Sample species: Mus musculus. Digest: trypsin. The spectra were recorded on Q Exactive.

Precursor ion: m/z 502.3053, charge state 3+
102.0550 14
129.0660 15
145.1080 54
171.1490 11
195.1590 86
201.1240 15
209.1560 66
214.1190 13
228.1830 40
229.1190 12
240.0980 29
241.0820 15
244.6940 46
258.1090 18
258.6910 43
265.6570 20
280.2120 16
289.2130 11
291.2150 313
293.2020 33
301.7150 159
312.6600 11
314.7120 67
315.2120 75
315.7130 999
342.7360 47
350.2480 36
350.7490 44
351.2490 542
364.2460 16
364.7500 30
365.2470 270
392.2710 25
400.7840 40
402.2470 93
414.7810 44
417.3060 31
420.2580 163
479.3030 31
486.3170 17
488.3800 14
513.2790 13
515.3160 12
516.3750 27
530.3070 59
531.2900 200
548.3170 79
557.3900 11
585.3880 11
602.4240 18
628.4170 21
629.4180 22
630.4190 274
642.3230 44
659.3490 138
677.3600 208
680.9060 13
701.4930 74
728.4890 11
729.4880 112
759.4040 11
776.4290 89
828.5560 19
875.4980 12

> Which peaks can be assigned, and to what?
  291.22 y1 +K[iTRAQ4plex]
  420.26 y2 +E
  548.32 y3 +Q
  677.36 y4 +E
  776.43 y5 +V
  875.50 y6 +V
  417.31 b1 +[iTRAQ4plex]-K[iTRAQ4plex]
  209.16 b1++
  516.38 b2 +V
  258.69 b2++
  630.42 b3 +N
  315.71 b3++
  729.49 b4 +V
  365.25 b4++
  828.56 b5 +V
  414.78 b5++
  479.30 b6++ +E
  402.25 y2-H2O
  530.31 y3-H2O
  531.29 y3-NH3
  265.66 y3-H2O++
  659.35 y4-H2O
  759.40 y5-NH3
  488.38 a2
  602.42 a3
  701.49 a4
  201.12 int(VE-CO)
  214.12 int(VN)
  229.12 int(VE)
  240.10 int(EQ-H2O)
  258.11 int(EQ)
  102.06 E immonium
  145.11 tag ion

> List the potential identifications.
1. [iTRAQ4plex]-K[iTRAQ4plex]VNVVEQEK[iTRAQ4plex]: 99%

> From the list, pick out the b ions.
b1, b2, b3, b4, b5 and b6.

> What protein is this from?
Alpha-enolase (Eno1, P17182), residues 81 to 89 (shared; other genes: 1).

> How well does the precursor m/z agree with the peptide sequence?
Taking 502.3068 as the calculated m/z, the error equals -3.0 ppm.

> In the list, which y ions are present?
y1, y2, y3, y4, y5 and y6.